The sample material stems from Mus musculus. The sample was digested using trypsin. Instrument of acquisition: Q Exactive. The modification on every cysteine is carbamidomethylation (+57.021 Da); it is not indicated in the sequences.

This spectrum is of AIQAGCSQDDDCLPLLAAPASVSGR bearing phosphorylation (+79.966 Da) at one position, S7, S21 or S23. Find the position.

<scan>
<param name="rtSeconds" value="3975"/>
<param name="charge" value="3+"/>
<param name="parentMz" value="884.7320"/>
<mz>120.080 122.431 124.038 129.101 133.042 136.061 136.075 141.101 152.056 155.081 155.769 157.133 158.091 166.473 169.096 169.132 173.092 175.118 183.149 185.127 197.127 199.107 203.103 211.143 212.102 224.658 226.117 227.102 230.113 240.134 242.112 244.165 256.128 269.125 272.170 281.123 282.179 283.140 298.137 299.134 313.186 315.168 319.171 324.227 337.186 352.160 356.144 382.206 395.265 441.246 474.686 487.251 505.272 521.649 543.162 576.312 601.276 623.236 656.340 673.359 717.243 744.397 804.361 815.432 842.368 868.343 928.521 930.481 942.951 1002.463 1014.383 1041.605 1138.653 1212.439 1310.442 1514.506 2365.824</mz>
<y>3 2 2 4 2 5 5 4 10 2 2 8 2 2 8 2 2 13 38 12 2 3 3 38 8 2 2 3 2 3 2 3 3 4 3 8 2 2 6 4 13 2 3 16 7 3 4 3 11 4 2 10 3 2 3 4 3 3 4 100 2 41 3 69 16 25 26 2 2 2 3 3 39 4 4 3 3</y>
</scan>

S7 bears the modification, and the peptide is AIQAGCS[+79.9663]QDDDCLPLLAAPASVSGR. For y7 at 673.359, y8 at 744.397 and y9 at 815.432, S7 gives a match and placement on S21 gives none. S7, not S23, is consistent with y7 at 673.359, y8 at 744.397 and y9 at 815.432.

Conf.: 0.99
Ions assigned: 133.042 C(cam) immonium | 141.101 int. AP-CO | 157.133 a2 | 158.091 y1-NH3 | 169.096 int. AP | 175.118 y1 | 183.149 int. LP-CO | 185.127 b2 | 211.143 int. LP | 240.134 int. AAP | 256.128 int. PAS | 313.186 b3 | 319.171 y3 | 324.227 int. LPL | 337.186 y7^2+ | 395.265 int. PLLA | 441.246 b5 | 505.272 y5 | 576.312 y6 | 601.276 b6 | 656.340 y7-NH3 | 673.359 y7 | 744.397 y8 | 815.432 y9 | 928.521 y10 | 942.951 y18^2+ | 1041.605 y11 | 1138.653 y12 | 1514.506 b13